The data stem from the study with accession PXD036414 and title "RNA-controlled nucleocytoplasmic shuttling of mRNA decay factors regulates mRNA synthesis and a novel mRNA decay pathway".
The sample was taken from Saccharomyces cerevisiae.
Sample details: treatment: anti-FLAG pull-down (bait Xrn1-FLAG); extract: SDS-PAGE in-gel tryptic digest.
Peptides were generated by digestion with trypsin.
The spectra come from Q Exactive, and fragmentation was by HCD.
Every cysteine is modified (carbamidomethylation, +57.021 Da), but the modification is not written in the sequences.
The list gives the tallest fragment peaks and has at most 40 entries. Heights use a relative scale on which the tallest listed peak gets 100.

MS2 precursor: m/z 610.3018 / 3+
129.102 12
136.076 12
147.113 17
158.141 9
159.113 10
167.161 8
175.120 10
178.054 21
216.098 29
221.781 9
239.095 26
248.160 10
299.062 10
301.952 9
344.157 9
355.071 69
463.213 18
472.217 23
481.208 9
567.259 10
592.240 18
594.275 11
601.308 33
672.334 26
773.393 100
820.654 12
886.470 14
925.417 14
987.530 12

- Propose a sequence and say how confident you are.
  #1 SQQQQQNTITATNNPR (99%)

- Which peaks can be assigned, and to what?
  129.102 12 unknown
136.076 12 unknown
147.113 17 unknown
158.141 9 unknown
159.113 10 unknown
167.161 8 unknown
175.120 10 y1
178.054 21 unknown
216.098 29 b2
221.781 9 unknown
239.095 26 unknown
248.160 10 unknown
299.062 10 unknown
301.952 9 unknown
344.157 9 b3
355.071 69 unknown
463.213 18 unknown
472.217 23 b4
481.208 9 unknown
567.259 10 unknown
592.240 18 unknown
594.275 11 unknown
601.308 33 y5
672.334 26 y6
773.393 100 y7
820.654 12 unknown
886.470 14 y8
925.417 14 b8-H2O
987.530 12 y9

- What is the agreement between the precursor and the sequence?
  With a calculated m/z of 610.3014, the error comes to +0.7 ppm.

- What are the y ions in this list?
  y1, y5, y6, y7, y8 and y9.